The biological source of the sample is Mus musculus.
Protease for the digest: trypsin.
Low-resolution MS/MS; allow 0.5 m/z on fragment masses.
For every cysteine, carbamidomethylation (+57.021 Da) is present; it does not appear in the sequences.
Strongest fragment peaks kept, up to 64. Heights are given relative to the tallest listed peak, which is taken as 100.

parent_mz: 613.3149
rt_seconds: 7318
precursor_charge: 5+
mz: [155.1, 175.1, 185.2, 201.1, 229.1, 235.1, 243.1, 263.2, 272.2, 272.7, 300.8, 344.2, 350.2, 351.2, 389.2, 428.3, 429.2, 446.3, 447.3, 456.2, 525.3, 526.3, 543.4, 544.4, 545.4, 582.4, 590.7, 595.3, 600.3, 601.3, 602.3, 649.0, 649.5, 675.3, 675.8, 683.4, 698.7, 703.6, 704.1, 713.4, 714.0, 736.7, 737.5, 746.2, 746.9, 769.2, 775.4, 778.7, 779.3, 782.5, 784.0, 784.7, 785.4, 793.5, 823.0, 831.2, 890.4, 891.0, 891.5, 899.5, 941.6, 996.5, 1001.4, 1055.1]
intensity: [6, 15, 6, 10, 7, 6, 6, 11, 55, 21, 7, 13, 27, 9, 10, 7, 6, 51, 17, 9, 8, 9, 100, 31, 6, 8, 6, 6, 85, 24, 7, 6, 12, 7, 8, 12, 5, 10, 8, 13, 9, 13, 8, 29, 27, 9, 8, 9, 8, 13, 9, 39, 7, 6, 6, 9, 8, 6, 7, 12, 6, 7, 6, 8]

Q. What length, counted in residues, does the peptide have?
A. Its length is 27 residues.

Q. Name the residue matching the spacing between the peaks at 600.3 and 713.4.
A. The gap is 113.1, which matches leucine or isoleucine (L/I), residue mass 113.1.

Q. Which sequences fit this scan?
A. {"VLHMNTGSCLPHLLSHFYQNLGPGTIR": 0.99}

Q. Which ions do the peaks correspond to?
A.
* 175.1 = y1
* 185.2 = a2
* 272.2 = y5++
* 300.8 = y6++
* 350.2 = b3
* 351.2 = b3 13C
* 389.2 = y3
* 428.3 = y4-H2O
* 446.3 = y4
* 447.3 = y4 13C
* 525.3 = y5-H2O
* 526.3 = y5-NH3
* 543.4 = y5
* 544.4 = y5 13C
* 582.4 = y6-H2O
* 595.3 = b5
* 600.3 = y6
* 601.3 = y6 13C
* 703.6 = b18+++
* 713.4 = y7
* 746.2 = b19+++
* 831.2 = b15++
* 890.4 = b16-H2O++
* 899.5 = b16++